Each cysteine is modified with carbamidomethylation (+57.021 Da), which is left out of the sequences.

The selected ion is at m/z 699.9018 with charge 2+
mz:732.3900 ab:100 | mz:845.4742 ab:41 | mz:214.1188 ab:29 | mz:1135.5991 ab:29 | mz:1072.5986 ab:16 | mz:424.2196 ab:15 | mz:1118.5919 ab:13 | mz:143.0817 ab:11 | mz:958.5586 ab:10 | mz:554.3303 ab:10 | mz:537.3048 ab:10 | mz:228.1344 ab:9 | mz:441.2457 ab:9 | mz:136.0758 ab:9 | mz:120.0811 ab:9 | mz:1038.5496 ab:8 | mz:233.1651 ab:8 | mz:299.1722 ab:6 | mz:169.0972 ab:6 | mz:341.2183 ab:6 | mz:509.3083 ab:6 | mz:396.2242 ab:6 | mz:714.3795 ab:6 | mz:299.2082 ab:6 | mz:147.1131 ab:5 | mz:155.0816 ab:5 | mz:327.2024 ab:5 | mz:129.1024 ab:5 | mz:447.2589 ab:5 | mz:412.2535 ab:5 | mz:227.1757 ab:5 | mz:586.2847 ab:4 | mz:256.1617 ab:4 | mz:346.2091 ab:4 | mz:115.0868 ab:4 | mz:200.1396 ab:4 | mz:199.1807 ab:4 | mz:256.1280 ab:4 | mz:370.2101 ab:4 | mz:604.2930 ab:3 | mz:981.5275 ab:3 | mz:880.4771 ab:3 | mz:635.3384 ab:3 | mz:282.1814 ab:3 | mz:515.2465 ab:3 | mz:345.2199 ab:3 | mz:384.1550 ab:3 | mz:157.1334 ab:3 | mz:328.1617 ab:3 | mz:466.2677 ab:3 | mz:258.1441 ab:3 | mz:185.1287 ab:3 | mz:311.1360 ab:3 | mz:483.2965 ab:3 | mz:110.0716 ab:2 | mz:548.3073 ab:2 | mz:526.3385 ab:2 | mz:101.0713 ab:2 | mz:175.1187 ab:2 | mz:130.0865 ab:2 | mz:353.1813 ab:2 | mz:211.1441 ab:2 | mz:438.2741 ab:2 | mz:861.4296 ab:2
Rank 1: AAALNIIPSTTGAAK, probability 0.99
Mods: none | Calculated mass: 1397.7878 Da | Precursor mass error: +0.9 ppm | Backbone bonds with an ion: 11 of 14 | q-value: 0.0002 | Source protein: Glyceraldehyde-3-phosphate dehydrogenase, glycosomal (P22512) | Location: 216-230 | Organism: Trypanosoma brucei | Neutral mass: 1397.789 Da
Interpreted peaks: 732.3900 (y8), 845.4742 (y9), 214.1188 (b3), 1072.5986 (y11), 424.2196 (b5-17), 143.0817 (b2), 958.5586 (y10), 554.3303 (b6), 537.3048 (b6-17), 228.1344 (int LN), 441.2457 (b5), 299.1722 (int ALN), 341.2183 (int LNI), 714.3795 (y8-18), 299.2082 (a4), 147.1131 (y1), 327.2024 (b4), 129.1024 (y1-18), 447.2589 (y5), 412.2535 (int ALNI), 227.1757 (int II), 346.2091 (y4), 115.0868 (a2), 200.1396 (y2-18), 199.1807 (int II-28), 370.2101 (int AALN), 635.3384 (y7), 515.2465 (int PSTTGA), 157.1334 (int AL-28), 185.1287 (int AL), 548.3073 (y6), 526.3385 (a6), 130.0865 (y1-17), 211.1441 (int IP), 438.2741 (int NIIP)

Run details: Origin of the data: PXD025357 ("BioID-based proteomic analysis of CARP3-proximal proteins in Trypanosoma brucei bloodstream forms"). The sample was taken from Trypanosoma brucei. Recorded for this sample: material: cells; time: bloodstream form. Digestion: trypsin. Source instrument: Q Exactive. The peak lists were processed by MaxQuant, which moves fragments of known charge to their 1+ m/z.